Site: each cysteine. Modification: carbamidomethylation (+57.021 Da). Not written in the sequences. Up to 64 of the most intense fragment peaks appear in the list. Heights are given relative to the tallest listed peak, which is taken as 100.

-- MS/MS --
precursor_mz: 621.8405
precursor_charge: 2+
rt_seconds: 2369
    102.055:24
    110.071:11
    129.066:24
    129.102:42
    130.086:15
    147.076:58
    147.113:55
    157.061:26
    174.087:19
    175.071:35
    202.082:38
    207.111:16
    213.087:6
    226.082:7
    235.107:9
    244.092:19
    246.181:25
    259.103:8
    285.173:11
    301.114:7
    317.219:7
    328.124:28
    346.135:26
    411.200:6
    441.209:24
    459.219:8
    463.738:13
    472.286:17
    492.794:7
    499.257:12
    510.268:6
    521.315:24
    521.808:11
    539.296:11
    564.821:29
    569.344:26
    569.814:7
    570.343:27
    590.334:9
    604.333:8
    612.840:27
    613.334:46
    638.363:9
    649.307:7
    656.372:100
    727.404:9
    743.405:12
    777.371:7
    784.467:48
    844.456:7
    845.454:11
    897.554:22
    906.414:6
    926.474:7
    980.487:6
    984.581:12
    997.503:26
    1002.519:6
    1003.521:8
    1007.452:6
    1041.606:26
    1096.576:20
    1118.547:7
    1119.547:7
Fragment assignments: y1 = 147.113 | y2 = 246.181 | y3 = 317.219 | y6 = 656.372 | y7 = 784.467 | y8 = 897.554 | y9 = 984.581 | y9++ = 492.794 | y10 = 1041.606 | y11++ = 564.821 | b2 = 202.082 | b3 = 259.103 | b4 = 346.135 | b5 = 459.219 | b9 = 926.474 | b9++ = 463.738 | b10 = 997.503 | b10++ = 499.257 | b11 = 1096.576 | y1-H2O = 129.102 | y1-NH3 = 130.086 | b4-H2O = 328.124 | b5-H2O = 441.209 | b10-NH3 = 980.487 | a2 = 174.087 | precursor-H2O++ = 612.840 | precursor-NH3++ = 613.334 | int. PNQA = 411.200 | int. PNQAV = 510.268
Best candidate: NSGSIKPNQAVK (99%)
PTMs: none; Monoisotopic mass: 1241.6728 Da; Share of listed intensity explained: 59%; Backbone bonds with an ion: 9 of 11; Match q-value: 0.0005; Termini: one end was not made by the enzyme; Order taken from the database: P7-Q9

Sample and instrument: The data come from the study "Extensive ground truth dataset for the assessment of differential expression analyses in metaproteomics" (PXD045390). Enzymatic digestion was performed using trypsin. For these measurements the instrument was Orbitrap Exploris 480 and fragmentation was done by HCD.